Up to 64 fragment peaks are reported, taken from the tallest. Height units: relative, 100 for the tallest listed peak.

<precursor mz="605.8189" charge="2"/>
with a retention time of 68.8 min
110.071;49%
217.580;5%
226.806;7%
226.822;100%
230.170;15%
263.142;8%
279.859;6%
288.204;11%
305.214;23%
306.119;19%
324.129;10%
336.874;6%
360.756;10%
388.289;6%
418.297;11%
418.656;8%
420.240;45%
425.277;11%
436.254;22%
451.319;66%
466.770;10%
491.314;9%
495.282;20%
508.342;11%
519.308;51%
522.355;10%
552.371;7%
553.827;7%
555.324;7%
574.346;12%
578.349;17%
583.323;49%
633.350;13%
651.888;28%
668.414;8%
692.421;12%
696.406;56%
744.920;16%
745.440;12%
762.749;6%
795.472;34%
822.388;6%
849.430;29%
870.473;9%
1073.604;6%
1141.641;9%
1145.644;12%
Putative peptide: (+304.21)-DVNSEVML (0.95)
Explained intensity: 20%
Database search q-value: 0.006
Order not shown by the fragments: S4-E5, M7-L8
Fragment ions:
110.071;49% [n/a]
217.580;5% [n/a]
226.806;7% [n/a]
226.822;100% [n/a]
230.170;15% [n/a]
263.142;8% [y2]
279.859;6% [n/a]
288.204;11% [n/a]
305.214;23% [cleaved tag]
306.119;19% [n/a]
324.129;10% [n/a]
336.874;6% [n/a]
360.756;10% [n/a]
388.289;6% [n/a]
418.297;11% [n/a]
418.656;8% [n/a]
420.240;45% [b1]
425.277;11% [n/a]
436.254;22% [n/a]
451.319;66% [n/a]
466.770;10% [n/a]
491.314;9% [a2]
495.282;20% [n/a]
508.342;11% [n/a]
519.308;51% [b2]
522.355;10% [n/a]
552.371;7% [n/a]
553.827;7% [n/a]
555.324;7% [n/a]
574.346;12% [n/a]
578.349;17% [n/a]
583.323;49% [n/a]
633.350;13% [b3]
651.888;28% [n/a]
668.414;8% [n/a]
692.421;12% [n/a]
696.406;56% [n/a]
744.920;16% [n/a]
745.440;12% [n/a]
762.749;6% [n/a]
795.472;34% [n/a]
822.388;6% [n/a]
849.430;29% [b5]
870.473;9% [n/a]
1073.604;6% [n/a]
1141.641;9% [n/a]
1145.644;12% [n/a]

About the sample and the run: Proteins were proteolysed with trypsin. These spectra were measured on Orbitrap Fusion Lumos.